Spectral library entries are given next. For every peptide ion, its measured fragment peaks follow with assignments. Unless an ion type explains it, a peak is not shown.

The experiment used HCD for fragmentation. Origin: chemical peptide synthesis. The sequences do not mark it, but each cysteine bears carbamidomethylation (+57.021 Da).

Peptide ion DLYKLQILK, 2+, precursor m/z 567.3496
129.102: 54% (y1-H2O)
130.086: 22% (y1-NH3)
136.076: 52% (imm(Y))
147.113: 34% (y1)
201.123: 100% (a2)
214.155: 2% (int. LQ-CO)
229.118: 23% (b2)
242.150: 24% (int. LQ)
242.186: 5% (y2-H2O)
260.197: 23% (y2)
292.165: 17% (int. YK)
355.233: 21% (int. LQI)
370.245: 6% (int. KLQ)
371.762: 4% (y6²⁺)
373.281: 9% (y3)
381.213: 3% (b6²⁺)
392.181: 6% (b3)
405.251: 4% (int. LYK)
453.294: 9% (y7²⁺)
468.314: 3% (int. LQIL)
483.329: 15% (y4-H2O)
501.339: 9% (y4)
509.837: 3% (y8²⁺)
520.276: 4% (b4)
533.309: 8% (int. YKLQ)
605.369: 2% (a5)
614.423: 34% (y5)
633.361: 13% (b5)
742.521: 28% (y6)
744.396: 4% (b6-NH3)
761.419: 22% (b6)
846.510: 2% (a7)
874.504: 8% (b7)
905.581: 24% (y7)
Certainty: very strong, 99%